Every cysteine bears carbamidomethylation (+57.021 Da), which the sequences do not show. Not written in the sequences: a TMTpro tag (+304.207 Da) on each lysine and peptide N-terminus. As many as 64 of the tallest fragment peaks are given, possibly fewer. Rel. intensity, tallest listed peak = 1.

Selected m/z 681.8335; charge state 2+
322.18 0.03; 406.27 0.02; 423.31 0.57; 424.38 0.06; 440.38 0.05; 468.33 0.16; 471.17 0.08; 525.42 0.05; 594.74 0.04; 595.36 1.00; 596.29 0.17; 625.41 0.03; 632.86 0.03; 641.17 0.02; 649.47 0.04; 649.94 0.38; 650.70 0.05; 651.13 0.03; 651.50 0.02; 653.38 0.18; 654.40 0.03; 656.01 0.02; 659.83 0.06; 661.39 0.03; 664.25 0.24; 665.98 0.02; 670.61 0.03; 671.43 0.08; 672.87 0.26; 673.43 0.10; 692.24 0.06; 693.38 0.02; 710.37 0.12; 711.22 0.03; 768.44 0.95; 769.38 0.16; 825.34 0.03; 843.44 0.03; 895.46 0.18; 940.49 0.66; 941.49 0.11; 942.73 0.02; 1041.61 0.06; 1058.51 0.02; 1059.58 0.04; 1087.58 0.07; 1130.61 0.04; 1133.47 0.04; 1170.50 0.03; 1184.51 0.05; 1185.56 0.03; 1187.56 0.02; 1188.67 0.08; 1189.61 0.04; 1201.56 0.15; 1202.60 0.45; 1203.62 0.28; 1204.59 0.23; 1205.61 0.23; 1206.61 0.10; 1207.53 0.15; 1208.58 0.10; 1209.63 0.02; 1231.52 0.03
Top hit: YGQN[Deamidated]GDFTR - 99%
PTMs: deamidation on N4 | Elemental formula: C53[13C]7H88N14[15N]2O20 | Precursor mass error: -0.9 ppm | Bond coverage: 8 of 8 | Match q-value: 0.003 | Source protein: Signal recognition particle subunit SRP72 (SRP72, O76094) | Protein positions: 21-29 | Taxon: Homo sapiens
Peak assignments:
406.27 → y3-NH3
423.31 → y3
424.38 → y3 M+1
440.38 → a1
468.33 → b1
525.42 → b2
595.36 → y5
596.29 → y5 M+1
625.41 → a3
653.38 → b3
654.40 → b3 M+1
672.87 → parent-H2O++
710.37 → y6
711.22 → y6 M+1
768.44 → b4
769.38 → b4 M+1
825.34 → b5
895.46 → y8
940.49 → b6
941.49 → b6 M+1
1059.58 → a7
1087.58 → b7
1170.50 → b8-H2O
1188.67 → b8
1189.61 → b8 M+1

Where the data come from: Source organism: Homo sapiens. Sample conditions: material: cultured cells; extract: OOPS interface (RNA-bound proteins); mixed conditions: mesothelioma patient-derived cell lines 7T, 8T, 13T and healthy primary control cells. The proteins were cleaved with trypsin. Instrument: Orbitrap Fusion Lumos; fragmentation: CID. Fragment masses are of low resolution, good to about 0.5 m/z.